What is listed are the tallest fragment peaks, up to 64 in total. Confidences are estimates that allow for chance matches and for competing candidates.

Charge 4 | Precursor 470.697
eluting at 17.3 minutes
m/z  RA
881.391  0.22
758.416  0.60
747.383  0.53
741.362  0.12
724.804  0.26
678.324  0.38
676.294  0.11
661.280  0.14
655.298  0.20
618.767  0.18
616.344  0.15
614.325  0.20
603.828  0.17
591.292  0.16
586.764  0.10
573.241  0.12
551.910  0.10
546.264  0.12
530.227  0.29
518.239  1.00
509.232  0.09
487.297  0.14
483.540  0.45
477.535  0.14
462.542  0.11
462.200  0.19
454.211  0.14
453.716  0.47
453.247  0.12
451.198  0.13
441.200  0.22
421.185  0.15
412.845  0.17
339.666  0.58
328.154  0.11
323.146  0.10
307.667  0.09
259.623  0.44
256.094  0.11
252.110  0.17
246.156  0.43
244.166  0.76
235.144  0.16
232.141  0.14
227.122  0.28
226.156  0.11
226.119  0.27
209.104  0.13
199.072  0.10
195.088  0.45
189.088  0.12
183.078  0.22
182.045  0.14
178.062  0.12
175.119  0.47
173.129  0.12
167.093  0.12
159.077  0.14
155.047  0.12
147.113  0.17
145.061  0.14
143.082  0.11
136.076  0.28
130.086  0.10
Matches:
1) GSEGTPDHAM[Oxidation]PEHPMDR 99%
Molecular formula: C75H114N24O29S2
Share of listed intensity explained: 29%
Bond coverage: 8 of 16
Observed mass: 1878.759 Da
Residues whose order the peaks leave open: G1-S2, E3-T5, P6-D7, H8-M10, P11-E12, M15-D16
Annotated peaks: b2 = 145.061, y1 = 175.119, b3-H2O = 256.094, y4²⁺ = 259.623, y5²⁺ = 328.154, y10³⁺ = 412.845, y3 = 421.185, y7²⁺ = 441.200, y12³⁺ = 483.540, y4 = 518.239, y10-CH4SO²⁺ = 586.764, y10²⁺ = 618.767, y5 = 655.298, y12²⁺ = 724.804, y7 = 881.391

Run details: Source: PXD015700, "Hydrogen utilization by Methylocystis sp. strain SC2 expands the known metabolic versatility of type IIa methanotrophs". Sample organism: Methylocystis hydrogenophila. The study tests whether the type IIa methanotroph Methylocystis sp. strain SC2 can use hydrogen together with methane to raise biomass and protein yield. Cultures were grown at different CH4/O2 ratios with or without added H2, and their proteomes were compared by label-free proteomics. Sample conditions: strain: SC2; material: cells. The digesting enzyme was trypsin. Acquired on Q Exactive.